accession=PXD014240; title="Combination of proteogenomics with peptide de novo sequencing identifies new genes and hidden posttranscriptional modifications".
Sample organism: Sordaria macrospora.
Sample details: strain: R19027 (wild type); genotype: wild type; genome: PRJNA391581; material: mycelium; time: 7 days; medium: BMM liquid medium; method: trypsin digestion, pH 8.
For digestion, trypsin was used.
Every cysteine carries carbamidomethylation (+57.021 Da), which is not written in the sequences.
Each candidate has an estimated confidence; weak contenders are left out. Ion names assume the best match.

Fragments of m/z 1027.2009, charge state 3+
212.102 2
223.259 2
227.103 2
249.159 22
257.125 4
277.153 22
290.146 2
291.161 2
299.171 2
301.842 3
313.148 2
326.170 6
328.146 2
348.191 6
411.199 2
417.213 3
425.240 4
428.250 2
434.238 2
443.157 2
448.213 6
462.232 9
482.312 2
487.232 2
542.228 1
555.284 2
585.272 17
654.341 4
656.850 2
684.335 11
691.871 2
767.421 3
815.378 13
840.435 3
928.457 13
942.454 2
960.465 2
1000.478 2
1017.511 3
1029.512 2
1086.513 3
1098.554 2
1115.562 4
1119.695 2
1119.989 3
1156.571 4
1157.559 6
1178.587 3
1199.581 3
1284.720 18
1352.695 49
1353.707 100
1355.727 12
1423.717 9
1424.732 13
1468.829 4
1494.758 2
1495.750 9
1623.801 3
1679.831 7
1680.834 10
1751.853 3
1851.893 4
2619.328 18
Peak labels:
212.102 NP internal
227.103 PE internal
249.159 a2
257.125 AGGA internal
277.153 b2
290.146 y2
299.171 LAN internal
326.170 PVE internal
328.146 PET internal
348.191 b3
425.240 PVEV internal
434.238 a4
448.213 y4
462.232 b4
585.272 y5
684.335 y6
815.378 y7
840.435 y17^2+
928.457 y8
942.454 b9-NH3
1098.554 b11-NH3
1115.562 b11
1156.571 y10
1352.695 y12
1423.717 y13
1424.732 y13 isotope
1494.758 y14
1679.831 y17
1680.834 y17 isotope
1851.893 y19
Possible sequences:
1. YLANPETGLGVLTAGGAAAPVEVLMVHSADR - 99%
Modified residues: none; Monoisotopic mass: 3078.5808 Da; Precursor error: +0.0 ppm; Backbone bonds with an ion: 16 of 30; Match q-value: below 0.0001; Taxon: Sordaria macrospora; Observed mass: 3078.581 Da